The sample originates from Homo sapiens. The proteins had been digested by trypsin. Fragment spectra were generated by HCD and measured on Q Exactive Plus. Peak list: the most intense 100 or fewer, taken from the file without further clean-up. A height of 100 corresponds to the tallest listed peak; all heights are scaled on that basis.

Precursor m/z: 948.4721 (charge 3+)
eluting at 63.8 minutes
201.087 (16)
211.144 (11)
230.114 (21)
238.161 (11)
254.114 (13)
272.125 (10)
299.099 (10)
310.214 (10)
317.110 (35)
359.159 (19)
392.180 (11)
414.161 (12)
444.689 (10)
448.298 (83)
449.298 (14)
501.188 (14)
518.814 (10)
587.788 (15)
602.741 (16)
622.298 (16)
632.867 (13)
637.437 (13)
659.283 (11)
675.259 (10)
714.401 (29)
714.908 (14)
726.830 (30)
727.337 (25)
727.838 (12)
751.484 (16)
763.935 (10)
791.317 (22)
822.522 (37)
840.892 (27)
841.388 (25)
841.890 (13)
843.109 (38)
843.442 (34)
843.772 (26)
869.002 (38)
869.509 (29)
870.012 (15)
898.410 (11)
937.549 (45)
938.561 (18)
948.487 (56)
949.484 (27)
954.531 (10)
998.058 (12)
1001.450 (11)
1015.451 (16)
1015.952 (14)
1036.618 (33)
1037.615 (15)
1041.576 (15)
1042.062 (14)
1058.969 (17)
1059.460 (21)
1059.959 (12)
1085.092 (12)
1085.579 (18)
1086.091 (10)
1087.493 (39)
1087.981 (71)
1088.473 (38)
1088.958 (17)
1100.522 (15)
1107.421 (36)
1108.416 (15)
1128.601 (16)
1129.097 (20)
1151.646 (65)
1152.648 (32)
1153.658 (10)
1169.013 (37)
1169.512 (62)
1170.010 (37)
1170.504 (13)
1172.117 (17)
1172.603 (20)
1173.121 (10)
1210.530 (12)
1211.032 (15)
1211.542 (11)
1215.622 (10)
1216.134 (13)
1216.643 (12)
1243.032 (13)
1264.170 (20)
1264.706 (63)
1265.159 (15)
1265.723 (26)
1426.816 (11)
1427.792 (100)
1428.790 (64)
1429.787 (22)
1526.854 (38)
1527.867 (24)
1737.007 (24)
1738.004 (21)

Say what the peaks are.
y2 +GR[Label:13C(6)] at 238.16; y4 +PL at 448.30; y6 +GK[Label:2H(4)] at 637.44; y7 +N at 751.48; y8 +A at 822.52; y9 +D at 937.55; y10 +V at 1036.62; y10^2+ at 518.81; y11 +D at 1151.65; y12^2+ +L at 632.87; y13 +Y at 1427.79; y13^2+ at 714.40; y14 +V at 1526.85; y14^2+ at 763.94; y16 +PL at 1737.01; y16^2+ at 869.00; y18^2+ +GN at 954.53; y19^2+ +S at 998.06; y20^2+ +S at 1041.58; y21^2+ +S at 1085.09; y22^2+ +S at 1128.60; y23^2+ +S at 1172.12; y24^2+ +S at 1215.62; y25^2+ +P at 1264.17; b4 at 317.11; b5 +P at 414.16; b6 +S at 501.19; b8 +SS at 675.26; b13 at 1107.42; b4-18 at 299.10; PL internal at 211.14; PSS-18 internal at 254.11; PSS internal at 272.13; PLV internal at 310.21; PSSS internal at 359.16; YLD internal at 392.18; y4 iso1 at 449.30; y13^2+ iso1 at 714.91; y16^2+ iso1 at 869.51; y16^2+ iso2 at 870.01; y9 iso1 at 938.56; y10 iso1 at 1037.62; b13 iso1 at 1108.42; y22^2+ iso1 at 1129.10; y11 iso1 at 1152.65; y11 iso2 at 1153.66; y13 iso1 at 1428.79; y13 iso2 at 1429.79; y14 iso1 at 1527.87; y16 iso1 at 1738.00

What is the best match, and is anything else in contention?
GSGDPSSSSSSGNPLVYLDVDANGK[Label:2H(4)]PLGR[Label:13C(6)]
Certainty: 99%

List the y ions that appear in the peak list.
y2, y4, y6, y7, y8, y9, y10, y11, y12, y13, y14, y16, y18, y19, y20, y21, y22, y23, y24 and y25.